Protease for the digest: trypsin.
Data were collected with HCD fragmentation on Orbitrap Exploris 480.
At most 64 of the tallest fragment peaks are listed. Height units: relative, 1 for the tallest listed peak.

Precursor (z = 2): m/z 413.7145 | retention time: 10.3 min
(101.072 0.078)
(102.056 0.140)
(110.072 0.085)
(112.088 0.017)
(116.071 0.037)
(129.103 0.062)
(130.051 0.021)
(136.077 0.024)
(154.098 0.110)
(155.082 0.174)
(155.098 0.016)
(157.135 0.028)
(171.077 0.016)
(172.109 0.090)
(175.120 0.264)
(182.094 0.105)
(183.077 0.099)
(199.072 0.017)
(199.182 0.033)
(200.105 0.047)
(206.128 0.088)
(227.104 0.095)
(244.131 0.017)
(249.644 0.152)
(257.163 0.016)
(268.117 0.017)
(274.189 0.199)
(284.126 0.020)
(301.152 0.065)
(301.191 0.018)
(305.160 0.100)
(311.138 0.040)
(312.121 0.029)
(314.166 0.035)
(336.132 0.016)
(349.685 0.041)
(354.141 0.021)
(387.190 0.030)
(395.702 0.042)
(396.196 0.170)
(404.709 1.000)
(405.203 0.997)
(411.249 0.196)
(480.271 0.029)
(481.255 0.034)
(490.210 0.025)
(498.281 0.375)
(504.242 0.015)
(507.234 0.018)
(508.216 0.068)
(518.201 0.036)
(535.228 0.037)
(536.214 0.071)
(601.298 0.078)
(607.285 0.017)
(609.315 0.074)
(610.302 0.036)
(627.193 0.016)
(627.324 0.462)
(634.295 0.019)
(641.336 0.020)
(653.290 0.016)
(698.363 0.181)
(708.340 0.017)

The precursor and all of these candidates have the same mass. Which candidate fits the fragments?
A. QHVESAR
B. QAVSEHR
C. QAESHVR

The peptide is QAESHVR (C).

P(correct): 99%
Assignments:
101.072  a1
102.056  immonium E
110.072  immonium H
112.088  immonium R-NH3
172.109  a2
175.120  y1
182.094  b2-H2O
183.077  b2-NH3
200.105  b2
249.644  y4^2
257.163  y2-NH3
268.117  b5-H2O^2
274.189  y2
301.152  a3
305.160  y5-H2O^2
311.138  b3-H2O
312.121  b3-NH3
314.166  y5^2
336.132  int. ESH-H2O
349.685  y6^2
354.141  int. ESH
404.709  precursor-H2O^2
405.203  precursor-NH3^2
411.249  y3
480.271  y4-H2O
481.255  y4-NH3
498.281  y4
535.228  b5-H2O
536.214  b5-NH3
609.315  y5-H2O
610.302  y5-NH3
627.324  y5
634.295  b6-H2O
698.363  y6